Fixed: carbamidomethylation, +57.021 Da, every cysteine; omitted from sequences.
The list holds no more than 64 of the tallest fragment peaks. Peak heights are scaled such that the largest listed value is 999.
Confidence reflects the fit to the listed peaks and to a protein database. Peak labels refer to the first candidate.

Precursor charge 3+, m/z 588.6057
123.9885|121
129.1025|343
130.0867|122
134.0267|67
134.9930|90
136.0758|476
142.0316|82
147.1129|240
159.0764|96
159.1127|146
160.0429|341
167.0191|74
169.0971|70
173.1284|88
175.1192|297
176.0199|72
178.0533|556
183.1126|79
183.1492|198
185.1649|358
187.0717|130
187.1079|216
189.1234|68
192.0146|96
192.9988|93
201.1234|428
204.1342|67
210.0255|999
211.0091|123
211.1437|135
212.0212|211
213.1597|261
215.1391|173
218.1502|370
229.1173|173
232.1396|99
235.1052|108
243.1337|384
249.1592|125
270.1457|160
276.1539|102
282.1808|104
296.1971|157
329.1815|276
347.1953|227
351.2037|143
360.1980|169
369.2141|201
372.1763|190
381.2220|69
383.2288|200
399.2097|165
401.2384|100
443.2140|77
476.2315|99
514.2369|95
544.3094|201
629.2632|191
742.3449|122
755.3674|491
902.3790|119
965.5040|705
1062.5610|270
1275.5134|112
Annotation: y1+ +R = 175.1192 | y3+ +SH = 399.2097 | y4+ +D = 514.2369 | y5+ +D = 629.2632 | y6+ +L = 742.3449 | y7+ +C = 902.3790 | y11+ = 1275.5134 | b2+ +IV = 213.1597 | a2+ = 185.1649 | imm Y = 136.0758
Candidate: IVLYGDSNCLDDSHR
Chance of being right: 99%
Modifications: only the fixed ones | Elemental formula: C73H114N22O27S | Calculated monoisotopic mass: 1762.7944 Da | Precursor mass error: +0.5 ppm | Matched intensity: 17% | Bond coverage: 8 of 14 | Precursor neutral mass: 1762.795 Da

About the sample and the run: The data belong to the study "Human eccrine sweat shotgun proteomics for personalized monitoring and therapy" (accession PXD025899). Species: Homo sapiens. Conditions of this sample: material: eccrine sweat; clinical group: healthy. Digested with trypsin. MS/MS acquired on Q Exactive Plus. Fragment m/z values are singly charged equivalents where a charge could be assigned, and as recorded otherwise.